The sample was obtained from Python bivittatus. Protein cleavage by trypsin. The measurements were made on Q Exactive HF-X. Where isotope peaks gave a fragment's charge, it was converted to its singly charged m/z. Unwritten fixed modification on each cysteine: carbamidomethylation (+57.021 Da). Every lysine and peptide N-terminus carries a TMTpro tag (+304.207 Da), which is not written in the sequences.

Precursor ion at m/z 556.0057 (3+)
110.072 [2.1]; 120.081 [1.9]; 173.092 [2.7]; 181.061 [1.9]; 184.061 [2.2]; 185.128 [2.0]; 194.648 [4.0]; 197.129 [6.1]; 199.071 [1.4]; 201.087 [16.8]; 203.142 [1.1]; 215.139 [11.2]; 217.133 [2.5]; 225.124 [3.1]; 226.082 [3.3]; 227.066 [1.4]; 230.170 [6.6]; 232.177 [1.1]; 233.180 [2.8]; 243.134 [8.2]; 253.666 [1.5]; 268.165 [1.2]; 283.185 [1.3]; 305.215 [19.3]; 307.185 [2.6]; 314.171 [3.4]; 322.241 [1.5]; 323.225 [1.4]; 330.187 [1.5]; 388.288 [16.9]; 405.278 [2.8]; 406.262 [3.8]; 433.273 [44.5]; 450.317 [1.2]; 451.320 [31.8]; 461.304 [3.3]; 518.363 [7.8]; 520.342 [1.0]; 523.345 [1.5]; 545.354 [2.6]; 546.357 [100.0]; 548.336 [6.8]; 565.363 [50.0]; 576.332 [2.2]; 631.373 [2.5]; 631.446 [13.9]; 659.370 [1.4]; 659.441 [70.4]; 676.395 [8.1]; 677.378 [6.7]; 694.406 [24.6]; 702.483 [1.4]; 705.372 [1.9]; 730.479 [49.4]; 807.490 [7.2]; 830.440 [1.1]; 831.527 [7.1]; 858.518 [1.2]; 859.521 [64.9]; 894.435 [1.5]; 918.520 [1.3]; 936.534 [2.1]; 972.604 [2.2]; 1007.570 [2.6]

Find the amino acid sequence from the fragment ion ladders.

The 3+ precursor at m/z 556.0057 corresponds to a neutral mass of 1664.995 Da.

y ladder from the C-terminus, baseline water + proton = 19.018:
y1 451.320: +432.302 = K(+304.21)
y2 565.363: +114.043 = N
y3 694.406: +129.043 = E
y4 807.490: +113.084 = L/I
y5 936.534: +129.044 = E
y6 1007.570: +71.036 = A
Last y ion to whole peptide (MH+): 658.43 = a stretch that the mass alone does not identify

In the b series, reading runs from the N-terminus and begins at a proton (1.007):
b1 433.273: +432.266 = Q with the terminal +304.21
b2 546.357: +113.084 = L/I
b3 659.441: +113.084 = L/I
b4 730.479: +71.038 = A
b5 859.521: +129.042 = E
b6 972.604: +113.083 = L/I
Delta mass, final b ion to full peptide (MH+ minus water): 675.39 = a stretch that the mass alone does not identify

The match is the peptide QLIAELENK. Its calculated mass is 1664.996 Da. The mass differences alone cannot distinguish L from I.

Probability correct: 99%
Peak annotations: 173.092 = int. AE-CO; 185.128 = int. IA; 201.087 = int. AE; 215.139 = int. EL-CO; 225.124 = int. EL-H2O; 243.134 = int. EL; 283.185 = y2++; 305.215 = tag ion; 314.171 = int. IAE; 405.278 = a1; 433.273 = b1; 451.320 = y1; 518.363 = a2; 546.357 = b2; 548.336 = y2-NH3; 565.363 = y2; 631.446 = a3; 659.441 = b3; 676.395 = y3-H2O; 677.378 = y3-NH3; 694.406 = y3; 702.483 = a4; 730.479 = b4; 807.490 = y4; 831.527 = a5; 859.521 = b5; 918.520 = y5-H2O; 936.534 = y5; 972.604 = b6; 1007.570 = y6